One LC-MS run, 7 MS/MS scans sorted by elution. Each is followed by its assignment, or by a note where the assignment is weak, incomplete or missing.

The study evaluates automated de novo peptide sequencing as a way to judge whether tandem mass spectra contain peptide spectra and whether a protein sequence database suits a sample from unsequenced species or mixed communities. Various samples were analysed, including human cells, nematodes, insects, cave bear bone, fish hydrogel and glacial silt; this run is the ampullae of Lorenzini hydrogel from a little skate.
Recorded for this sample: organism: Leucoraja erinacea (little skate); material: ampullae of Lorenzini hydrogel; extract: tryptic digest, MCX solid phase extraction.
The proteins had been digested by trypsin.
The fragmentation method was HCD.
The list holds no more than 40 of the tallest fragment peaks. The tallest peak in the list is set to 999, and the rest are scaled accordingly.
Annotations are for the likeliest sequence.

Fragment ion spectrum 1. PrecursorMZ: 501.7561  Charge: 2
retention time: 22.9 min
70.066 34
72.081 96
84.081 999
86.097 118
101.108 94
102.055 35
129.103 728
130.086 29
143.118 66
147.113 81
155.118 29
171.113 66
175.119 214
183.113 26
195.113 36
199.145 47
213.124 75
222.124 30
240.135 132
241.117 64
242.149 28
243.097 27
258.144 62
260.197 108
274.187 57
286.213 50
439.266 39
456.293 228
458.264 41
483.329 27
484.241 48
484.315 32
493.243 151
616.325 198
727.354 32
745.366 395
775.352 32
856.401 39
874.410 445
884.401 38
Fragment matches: none
Sequences that fit: not identified
Precursor neutral mass: 1001.498 Da

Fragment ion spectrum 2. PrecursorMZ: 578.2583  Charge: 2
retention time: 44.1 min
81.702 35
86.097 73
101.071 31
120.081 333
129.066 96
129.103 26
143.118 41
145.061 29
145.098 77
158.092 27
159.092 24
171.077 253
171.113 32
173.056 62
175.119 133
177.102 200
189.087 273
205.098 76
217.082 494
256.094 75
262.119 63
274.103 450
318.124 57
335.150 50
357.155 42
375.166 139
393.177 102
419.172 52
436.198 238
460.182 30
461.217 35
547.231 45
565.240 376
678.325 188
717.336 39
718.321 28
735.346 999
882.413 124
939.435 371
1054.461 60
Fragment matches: none
Sequences that fit: no reliable match
Precursor neutral mass: 1154.502 Da

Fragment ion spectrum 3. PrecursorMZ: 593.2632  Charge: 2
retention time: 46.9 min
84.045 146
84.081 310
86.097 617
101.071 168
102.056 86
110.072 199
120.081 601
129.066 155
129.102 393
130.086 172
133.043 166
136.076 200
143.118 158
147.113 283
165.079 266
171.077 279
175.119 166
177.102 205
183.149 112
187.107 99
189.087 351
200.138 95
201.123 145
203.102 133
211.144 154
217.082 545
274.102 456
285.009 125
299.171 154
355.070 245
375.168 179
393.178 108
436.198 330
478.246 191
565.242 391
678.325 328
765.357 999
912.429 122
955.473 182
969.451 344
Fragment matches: none
Sequences that fit: no peptide assigned
Precursor neutral mass: 1184.512 Da

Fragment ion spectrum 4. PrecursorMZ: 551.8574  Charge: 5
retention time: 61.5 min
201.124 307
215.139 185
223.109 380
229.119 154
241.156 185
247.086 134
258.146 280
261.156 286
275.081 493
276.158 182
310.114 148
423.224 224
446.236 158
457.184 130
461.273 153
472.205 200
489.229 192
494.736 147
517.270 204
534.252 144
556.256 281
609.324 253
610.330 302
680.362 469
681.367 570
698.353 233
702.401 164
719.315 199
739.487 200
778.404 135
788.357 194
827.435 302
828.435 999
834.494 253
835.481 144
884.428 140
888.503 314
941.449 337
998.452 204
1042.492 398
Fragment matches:
| m/z | ion |
|---|---|
| 941.449 | y15-18(2+) |
| 556.256 | b4 |
| 258.146 | y2-18 |
| 472.205 | b7(2+) |
| 719.315 | b5 |
| 276.158 | y2 |
| 310.114 | b2 |
| 457.184 | b3 |
Sequences that fit:
1) [+57.0215]-HDFVYHSIIQYHC[+57.0215]IDDHIEEK [uncertain]
Precursor neutral mass: 2754.251 Da

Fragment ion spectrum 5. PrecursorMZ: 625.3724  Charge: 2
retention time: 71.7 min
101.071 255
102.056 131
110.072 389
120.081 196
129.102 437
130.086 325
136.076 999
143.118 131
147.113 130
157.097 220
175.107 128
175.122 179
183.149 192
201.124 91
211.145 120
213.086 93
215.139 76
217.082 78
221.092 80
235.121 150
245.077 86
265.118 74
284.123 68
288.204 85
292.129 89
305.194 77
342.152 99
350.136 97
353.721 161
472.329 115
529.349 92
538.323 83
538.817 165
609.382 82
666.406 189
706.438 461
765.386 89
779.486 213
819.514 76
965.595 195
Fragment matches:
| m/z | ion |
|---|---|
| 129.102 | a2 |
| 110.072 | immonium H |
| 101.071 | immonium Q |
| 157.097 | b2 |
| 779.486 | y6 |
| 965.595 | y8 |
| 666.406 | y5 |
| 175.122 | y1 |
| 538.817 | y9-17(2+) |
| 529.349 | y4 |
| 288.204 | y2 |
| 538.323 | b10(2+) |
Sequences that fit:
1) GVQSVLHQILR [secure]
Calculated monoisotopic mass: 1248.7303 Da
Precursor neutral mass: 1248.730 Da

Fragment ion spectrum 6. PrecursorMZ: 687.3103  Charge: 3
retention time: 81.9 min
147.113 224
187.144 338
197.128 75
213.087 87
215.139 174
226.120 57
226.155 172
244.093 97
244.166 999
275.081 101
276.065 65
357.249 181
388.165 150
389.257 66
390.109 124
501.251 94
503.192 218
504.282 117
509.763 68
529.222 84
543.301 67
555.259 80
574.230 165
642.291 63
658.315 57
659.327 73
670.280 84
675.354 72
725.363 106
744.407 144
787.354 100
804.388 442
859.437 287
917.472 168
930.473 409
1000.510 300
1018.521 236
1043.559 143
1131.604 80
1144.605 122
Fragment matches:
| m/z | ion |
|---|---|
| 147.113 | y1 |
| 725.363 | y6 |
| 244.093 | b2 |
| 555.259 | y4 |
Sequences that fit:
1) ENYPQNEPDFTGLFC[+57.0215]TK [uncertain]
Precursor neutral mass: 2058.909 Da

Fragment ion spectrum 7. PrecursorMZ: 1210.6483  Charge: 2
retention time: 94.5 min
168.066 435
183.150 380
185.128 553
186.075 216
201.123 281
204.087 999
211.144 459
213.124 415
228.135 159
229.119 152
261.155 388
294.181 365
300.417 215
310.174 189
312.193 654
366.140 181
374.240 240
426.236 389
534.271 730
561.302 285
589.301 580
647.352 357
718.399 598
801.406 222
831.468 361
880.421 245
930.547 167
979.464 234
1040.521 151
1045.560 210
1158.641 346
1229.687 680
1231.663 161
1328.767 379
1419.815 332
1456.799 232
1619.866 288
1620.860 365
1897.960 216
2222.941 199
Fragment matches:
| m/z | ion |
|---|---|
| 534.271 | y4 |
| 1229.687 | y11 |
| 312.193 | internal PLT |
| 718.399 | y6 |
| 185.128 | a2 |
| 211.144 | internal PL |
| 213.124 | b2 |
| 426.236 | internal PLTN |
| 261.155 | y2 |
| 183.150 | internal PL-28 |
| 1328.767 | y12 |
| 1620.860 | y14 iso1 |
| 294.181 | internal PLT-18 |
| 831.468 | y7 |
| 647.352 | y5 |
| 1158.641 | y10 |
| 1619.866 | y14 |
| 201.123 | internal LD-28 |
| 374.240 | y3 |
| 1456.799 | y13 |
| 801.406 | b7 |
| 1045.560 | y9 |
| 310.174 | b3 |
| 930.547 | y8 |
| 228.135 | internal QV |
| 229.119 | internal LD |
Sequences that fit:
1) [+26.0157]-SVPLTNYYQVALDVLALC[+57.0215]INK [favoured]
Precursor neutral mass: 2419.282 Da